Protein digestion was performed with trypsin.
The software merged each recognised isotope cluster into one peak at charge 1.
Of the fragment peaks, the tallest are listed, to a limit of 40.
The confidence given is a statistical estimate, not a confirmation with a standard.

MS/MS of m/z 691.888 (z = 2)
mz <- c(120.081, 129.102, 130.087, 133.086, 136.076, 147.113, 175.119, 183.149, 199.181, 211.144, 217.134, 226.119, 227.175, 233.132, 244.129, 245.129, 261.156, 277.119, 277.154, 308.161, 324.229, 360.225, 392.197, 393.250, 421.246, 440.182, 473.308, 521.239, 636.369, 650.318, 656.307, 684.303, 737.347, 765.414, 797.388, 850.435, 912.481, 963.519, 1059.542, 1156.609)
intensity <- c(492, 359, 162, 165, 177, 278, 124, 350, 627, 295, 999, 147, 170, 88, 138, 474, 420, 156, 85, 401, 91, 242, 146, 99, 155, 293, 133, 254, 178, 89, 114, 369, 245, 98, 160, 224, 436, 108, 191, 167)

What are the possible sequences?
LLPFFEYIVNK
Reliability: high

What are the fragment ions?
147.113 (y1) | 261.156 (y2) | 360.225 (y3) | 473.308 (y4) | 636.369 (y5) | 765.414 (y6) | 912.481 (y7) | 1059.542 (y8) | 1156.609 (y9) | 227.175 (b2) | 324.229 (b3) | 129.102 (y1-H2O) | 130.087 (y1-NH3) | 244.129 (y2-NH3) | 199.181 (a2) | 183.149 (internal LP-CO) | 211.144 (internal LP) | 217.134 (internal PF-CO) | 245.129 (internal PF) | 277.119 (internal FE) | 277.154 (internal YI) | 392.197 (internal PFF) | 440.182 (internal FEY) | 521.239 (internal PFFE) | 684.303 (internal PFFEY) | 797.388 (internal PFFEYI) | 120.081 (Imm-F) | 136.076 (Imm-Y)

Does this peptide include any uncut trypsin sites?
None.

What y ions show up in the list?
y1, y2, y3, y4, y5, y6, y7, y8 and y9.